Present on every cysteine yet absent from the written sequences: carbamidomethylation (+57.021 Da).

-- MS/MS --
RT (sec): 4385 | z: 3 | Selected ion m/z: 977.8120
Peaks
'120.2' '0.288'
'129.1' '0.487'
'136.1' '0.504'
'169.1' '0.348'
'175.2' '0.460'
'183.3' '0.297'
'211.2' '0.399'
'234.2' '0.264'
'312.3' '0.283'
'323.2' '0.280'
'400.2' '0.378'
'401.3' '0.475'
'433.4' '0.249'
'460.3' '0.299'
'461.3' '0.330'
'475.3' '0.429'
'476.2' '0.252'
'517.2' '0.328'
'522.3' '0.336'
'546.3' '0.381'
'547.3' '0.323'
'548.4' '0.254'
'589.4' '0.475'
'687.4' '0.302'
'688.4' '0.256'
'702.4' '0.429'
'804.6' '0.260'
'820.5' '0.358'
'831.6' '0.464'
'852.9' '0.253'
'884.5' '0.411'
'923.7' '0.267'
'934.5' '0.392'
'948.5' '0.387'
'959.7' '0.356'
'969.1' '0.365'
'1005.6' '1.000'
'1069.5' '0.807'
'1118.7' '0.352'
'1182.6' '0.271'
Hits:
#1 IPVM(+15.99)QYSVKDENDTLLGQNTFVM(+15.99)TR [0.90]
Modified residues: oxidation on M4 and oxidation on M23
Molecular formula: C126H203N33O43S2
Calculated monoisotopic mass: 2930.4154 Da
Intensity explained: 33%
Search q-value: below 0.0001
Protein: Putative virion structural protein 2 (SPN3US_0048, G5DEE1)
Protein positions: 206-230
Protein's organism: Salmonella phage
Order not fixed by the main ion series: I1-P2, V3-V8, K9-D10, E11-L15, G17-Q18, N19-F21, V22-T24
Matched peaks:
1069.5	y9
136.1	Y immonium
589.4	b10++
175.2	y1
884.5	y7
211.2	b2
934.5	b8
522.3	y4
183.3	a2
120.2	F immonium
1182.6	y10
804.6	y14-H2O++

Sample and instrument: The material is from Salmonella phage SPN3US. Sample conditions: material: cells; medium: M9CA medium with glucose. Proteolysis: trypsin. The instrument in this experiment was Orbitrap Fusion Lumos. Fragment m/z values are accurate only to about 0.5.